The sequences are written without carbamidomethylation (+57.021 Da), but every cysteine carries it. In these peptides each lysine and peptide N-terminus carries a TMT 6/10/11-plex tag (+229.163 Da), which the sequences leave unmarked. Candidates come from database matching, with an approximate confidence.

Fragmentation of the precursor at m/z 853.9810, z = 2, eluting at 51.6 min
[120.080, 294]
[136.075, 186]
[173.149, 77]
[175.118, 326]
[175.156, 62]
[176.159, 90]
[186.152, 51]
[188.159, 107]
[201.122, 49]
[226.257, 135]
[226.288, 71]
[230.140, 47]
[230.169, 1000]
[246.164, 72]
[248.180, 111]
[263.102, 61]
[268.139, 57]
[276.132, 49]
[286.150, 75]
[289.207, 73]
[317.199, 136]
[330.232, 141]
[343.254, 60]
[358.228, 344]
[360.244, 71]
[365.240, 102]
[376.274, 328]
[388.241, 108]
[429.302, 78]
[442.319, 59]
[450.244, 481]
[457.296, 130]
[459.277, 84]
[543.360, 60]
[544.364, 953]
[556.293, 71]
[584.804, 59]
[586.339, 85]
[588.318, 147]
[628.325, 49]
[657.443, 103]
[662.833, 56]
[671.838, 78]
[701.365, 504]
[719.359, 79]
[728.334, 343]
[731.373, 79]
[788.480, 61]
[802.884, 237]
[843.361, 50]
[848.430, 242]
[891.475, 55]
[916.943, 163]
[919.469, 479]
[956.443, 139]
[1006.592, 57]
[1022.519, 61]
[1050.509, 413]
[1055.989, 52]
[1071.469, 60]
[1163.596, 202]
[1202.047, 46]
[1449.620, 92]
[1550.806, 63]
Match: QVEDFAMIPAK
Estimated probability: 0.99
Alternatives: none in contention
PTMs: only the fixed ones
Molecular formula: C72[13C]8H129N15[15N]2O21S
Theoretical neutral mass: 1705.9479 Da
Precursor mass error: -0.2 ppm
Protein's organism: Homo sapiens
Peak identities: intact tag = 230.169; y3 = 544.364; b4 = 701.365; b6 = 919.469; b7 = 1050.509; b1 = 358.228; y1 = 376.274; F immonium = 120.080; b5 = 848.430; b8 = 1163.596; a1 = 330.232; b2 = 457.296; y4 = 657.443; b3 = 586.339; a2 = 429.302; y5 = 788.480; int. DF = 263.102; a7 = 1022.519; y7 = 1006.592; a6 = 891.475

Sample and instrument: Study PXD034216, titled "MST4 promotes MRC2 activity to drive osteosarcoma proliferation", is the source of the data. Taxon: Homo sapiens. Conditions of this sample: strain: SaOS-2; material: osteosarcoma cells; tmt mix: MST4 overexpression and empty vector control, three replicates each. Enzyme: trypsin. Fragment spectra were generated by HCD and measured on Orbitrap Fusion.